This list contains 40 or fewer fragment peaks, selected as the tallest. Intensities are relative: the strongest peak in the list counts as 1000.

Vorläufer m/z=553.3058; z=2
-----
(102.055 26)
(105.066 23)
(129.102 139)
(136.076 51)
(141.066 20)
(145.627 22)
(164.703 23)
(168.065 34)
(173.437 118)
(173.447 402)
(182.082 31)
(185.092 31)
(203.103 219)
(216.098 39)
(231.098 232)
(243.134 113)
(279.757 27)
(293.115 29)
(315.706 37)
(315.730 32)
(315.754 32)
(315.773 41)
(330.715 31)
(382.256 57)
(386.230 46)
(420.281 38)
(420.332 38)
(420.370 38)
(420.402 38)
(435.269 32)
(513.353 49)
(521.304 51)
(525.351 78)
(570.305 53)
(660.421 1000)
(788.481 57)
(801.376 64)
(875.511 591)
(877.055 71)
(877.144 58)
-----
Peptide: TESQPKRLF
Posterior probability: 99%
Competing matches: none found
Elemental formula: C49H80N14O15
Monoisotopic mass: 1104.5928 Da
Mass error: +3.9 ppm
Explained intensity: 57%
Cleavages seen: 4 of 8
Measured neutral mass: 1104.597 Da
Stretches of unproven order: T1-E2, P5-K6, R7-F9
What each peak is: 102.06 = imm(E); 203.10 = a2; 216.10 = int SQ; 231.10 = b2; 330.72 = y5(2+); 382.26 = int PKR; 386.23 = y6-NH3(2+); 435.27 = y3; 660.42 = y5; 788.48 = y6; 875.51 = y7

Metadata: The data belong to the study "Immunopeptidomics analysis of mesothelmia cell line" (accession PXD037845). In terms of species, the sample is from Homo sapiens. No enzymatic digestion preceded the measurement of these peptides. Run on Orbitrap Fusion.